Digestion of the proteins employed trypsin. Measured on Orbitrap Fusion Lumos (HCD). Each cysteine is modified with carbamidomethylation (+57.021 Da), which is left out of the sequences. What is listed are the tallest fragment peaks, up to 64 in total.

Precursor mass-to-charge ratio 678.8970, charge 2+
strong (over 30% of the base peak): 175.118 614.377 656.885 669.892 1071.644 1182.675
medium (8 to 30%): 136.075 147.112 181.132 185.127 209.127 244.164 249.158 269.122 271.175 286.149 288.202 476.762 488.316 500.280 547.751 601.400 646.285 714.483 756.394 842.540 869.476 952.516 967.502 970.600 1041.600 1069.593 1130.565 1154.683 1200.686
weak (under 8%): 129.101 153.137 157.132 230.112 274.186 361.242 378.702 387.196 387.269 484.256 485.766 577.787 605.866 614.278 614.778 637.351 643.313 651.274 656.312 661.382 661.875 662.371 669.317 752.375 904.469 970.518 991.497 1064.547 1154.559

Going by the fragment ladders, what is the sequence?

The neutral mass of the precursor (m/z 678.8970, 2+) is 1355.779 Da.

y ladder (C-terminus first), start = water + proton (19.018):
y1 175.118: +156.100 = R
y2 288.202: +113.084 = L/I
y3 387.269: +99.067 = V
y4 488.316: +101.047 = T
y5 601.400: +113.084 = L/I
y6 714.483: +113.083 = L/I
y7 842.540: +128.057 = Q
y8 970.600: +128.060 = Q
y9 1071.644: +101.044 = T
Gap between the last y ion and the whole peptide (MH+): 285.14 = maybe E + R, or V + W; order not shown

b-ion series, N-terminus onward, starting at 1.007 (a proton):
b2 286.149: +285.142 = maybe E + R, or V + W; order not shown
b3 387.196: +101.047 = T
b5 643.313: +256.117 = maybe Q + Q
b6 756.394: +113.081 = L/I
b7 869.476: +113.082 = L/I
b8 970.518: +101.042 = T
b9 1069.593: +99.075 = V
b10 1182.675: +113.082 = L/I
From the final b ion to the full peptide (MH+, water subtracted): 156.10 = R

Partial sequence: [285.142 Da]TQQLLTVLR. Read L as L or I.

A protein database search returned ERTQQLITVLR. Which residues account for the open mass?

285.142 Da is ER, whose residues add up to 285.144.
The whole peptide comes to 1355.788 Da, against 1355.779 measured.

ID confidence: confident, 99%
Peaks accounted for: 669.892 [prec-H2O++]; 614.377 [y10++]; 175.118 [y1]; 1182.675 [b10]; 1071.644 [y9]; 1069.593 [b9]; 488.316 [y4]; 714.483 [y6]; 869.476 [b7]; 271.175 [y2-NH3]; 1154.683 [a10]; 601.400 [y5]; 756.394 [b6]; 842.540 [y7]; 269.122 [b2-NH3]; 476.762 [b8-H2O++]; 286.149 [b2]; 952.516 [b8-H2O]; 970.600 [y8]; 288.202 [y2]; 1041.600 [a9]; 605.866 [y10-NH3++]; 970.518 [b8]; 485.766 [b8++]; 230.112 [internal TQ]; 643.313 [b5]; 387.196 [b3]; 387.269 [y3]; 378.702 [b6++]